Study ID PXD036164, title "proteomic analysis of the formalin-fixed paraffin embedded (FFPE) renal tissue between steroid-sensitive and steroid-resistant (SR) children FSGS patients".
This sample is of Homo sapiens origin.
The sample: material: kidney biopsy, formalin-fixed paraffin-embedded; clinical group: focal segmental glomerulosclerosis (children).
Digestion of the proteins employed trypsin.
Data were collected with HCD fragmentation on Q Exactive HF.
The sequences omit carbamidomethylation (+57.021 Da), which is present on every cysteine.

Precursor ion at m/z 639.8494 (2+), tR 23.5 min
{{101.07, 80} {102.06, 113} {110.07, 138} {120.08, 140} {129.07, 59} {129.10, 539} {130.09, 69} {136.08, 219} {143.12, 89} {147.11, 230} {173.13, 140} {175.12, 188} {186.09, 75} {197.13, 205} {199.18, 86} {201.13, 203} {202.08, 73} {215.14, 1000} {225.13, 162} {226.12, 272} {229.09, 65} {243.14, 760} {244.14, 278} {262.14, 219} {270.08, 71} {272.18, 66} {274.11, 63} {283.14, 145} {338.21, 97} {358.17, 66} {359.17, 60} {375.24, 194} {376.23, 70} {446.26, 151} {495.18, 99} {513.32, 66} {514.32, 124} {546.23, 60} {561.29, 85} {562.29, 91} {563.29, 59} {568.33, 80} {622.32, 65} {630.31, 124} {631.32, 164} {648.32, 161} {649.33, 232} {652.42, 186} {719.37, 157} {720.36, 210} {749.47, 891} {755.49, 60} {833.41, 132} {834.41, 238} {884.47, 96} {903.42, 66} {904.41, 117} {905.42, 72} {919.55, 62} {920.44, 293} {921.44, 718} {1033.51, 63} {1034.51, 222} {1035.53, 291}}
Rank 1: [Formyl]-DSGNKPPGLLPR
Probability: 35%
Could also be: none close
Peak annotations:
{{101.07, 80} [unassigned] {102.06, 113} [unassigned] {110.07, 138} [unassigned] {120.08, 140} [unassigned] {129.07, 59} [unassigned] {129.10, 539} [unassigned] {130.09, 69} [unassigned] {136.08, 219} [unassigned] {143.12, 89} [unassigned] {147.11, 230} [unassigned] {173.13, 140} [unassigned] {175.12, 188} [y1] {186.09, 75} [unassigned] {197.13, 205} [unassigned] {199.18, 86} [unassigned] {201.13, 203} [unassigned] {202.08, 73} [unassigned] {215.14, 1000} [unassigned] {225.13, 162} [unassigned] {226.12, 272} [unassigned] {229.09, 65} [unassigned] {243.14, 760} [unassigned] {244.14, 278} [unassigned] {262.14, 219} [unassigned] {270.08, 71} [b3-18] {272.18, 66} [y2] {274.11, 63} [unassigned] {283.14, 145} [unassigned] {338.21, 97} [unassigned] {358.17, 66} [unassigned] {359.17, 60} [unassigned] {375.24, 194} [y7(2+)] {376.23, 70} [unassigned] {446.26, 151} [unassigned] {495.18, 99} [unassigned] {513.32, 66} [unassigned] {514.32, 124} [unassigned] {546.23, 60} [unassigned] {561.29, 85} [unassigned] {562.29, 91} [unassigned] {563.29, 59} [unassigned] {568.33, 80} [y11(2+)] {622.32, 65} [unassigned] {630.31, 124} [unassigned] {631.32, 164} [prec-17(2+)] {648.32, 161} [unassigned] {649.33, 232} [unassigned] {652.42, 186} [y6] {719.37, 157} [unassigned] {720.36, 210} [unassigned] {749.47, 891} [y7] {755.49, 60} [unassigned] {833.41, 132} [unassigned] {834.41, 238} [unassigned] {884.47, 96} [unassigned] {903.42, 66} [unassigned] {904.41, 117} [unassigned] {905.42, 72} [unassigned] {919.55, 62} [unassigned] {920.44, 293} [unassigned] {921.44, 718} [unassigned] {1033.51, 63} [unassigned] {1034.51, 222} [unassigned] {1035.53, 291} [unassigned]}